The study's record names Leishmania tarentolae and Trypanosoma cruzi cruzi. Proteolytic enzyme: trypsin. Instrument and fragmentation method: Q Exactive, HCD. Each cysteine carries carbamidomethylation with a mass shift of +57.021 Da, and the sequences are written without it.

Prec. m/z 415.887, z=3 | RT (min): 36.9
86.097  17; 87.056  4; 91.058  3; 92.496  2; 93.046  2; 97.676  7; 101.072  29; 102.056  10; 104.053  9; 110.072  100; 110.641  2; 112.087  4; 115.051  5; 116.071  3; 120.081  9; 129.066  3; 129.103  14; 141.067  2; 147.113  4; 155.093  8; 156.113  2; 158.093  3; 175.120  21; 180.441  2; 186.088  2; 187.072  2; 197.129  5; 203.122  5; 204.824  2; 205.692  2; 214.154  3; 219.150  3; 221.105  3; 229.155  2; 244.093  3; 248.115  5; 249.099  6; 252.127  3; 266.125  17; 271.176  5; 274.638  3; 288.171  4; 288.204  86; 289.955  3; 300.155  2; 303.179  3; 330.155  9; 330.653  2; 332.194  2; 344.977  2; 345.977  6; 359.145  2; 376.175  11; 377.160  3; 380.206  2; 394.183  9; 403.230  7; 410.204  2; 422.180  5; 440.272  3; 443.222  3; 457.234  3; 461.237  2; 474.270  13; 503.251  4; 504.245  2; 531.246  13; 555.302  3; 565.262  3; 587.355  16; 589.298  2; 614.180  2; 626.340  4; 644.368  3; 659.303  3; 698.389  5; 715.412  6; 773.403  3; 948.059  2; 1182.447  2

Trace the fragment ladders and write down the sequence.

Neutral precursor mass: 1244.639 Da, from m/z 415.887 at charge 3+.

y-ion ladder, read starting at the C-terminus, from H2O plus a proton (19.018):
y1 175.120: +156.102 = R
y2 288.204: +113.084 = L/I
y3 403.230: +115.026 = D
y4 474.270: +71.040 = A
y5 587.355: +113.085 = L/I
y6 715.412: +128.057 = Q
The last y ion falls 530.23 short of MH+, which corresponds to a stretch of undetermined residues

b ions in order from the N-terminus, measured from a proton (1.007):
b2 266.125: +265.118 = a gap consistent with H + Q
b3 394.183: +128.058 = Q
b4 531.246: +137.063 = H
b5 659.303: +128.057 = Q

That gives (265.118 Da)QHQLADLR; these steps do not settle the rest. L is written for L/I.

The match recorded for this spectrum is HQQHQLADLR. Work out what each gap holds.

265.118: HQ, 265.117 by calculation
Whole peptide: calculated 1244.637 Da, measured 1244.639.

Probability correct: 0.99
Peak labels:
  86.097 L/I immonium
  101.072 Q immonium
  110.072 H immonium
  112.087 R-NH3 immonium
  158.093 y1-NH3
  175.120 y1
  187.072 internal AD
  248.115 b2-H2O
  249.099 b2-NH3
  266.125 b2
  271.176 y2-NH3
  288.204 y2
  300.155 internal LAD
  330.155 b5²⁺
  376.175 b3-H2O
  377.160 b3-NH3
  394.183 b3
  403.230 y3
  474.270 y4
  503.251 a4
  531.246 b4
  587.355 y5
  659.303 b5
  698.389 y6-NH3
  715.412 y6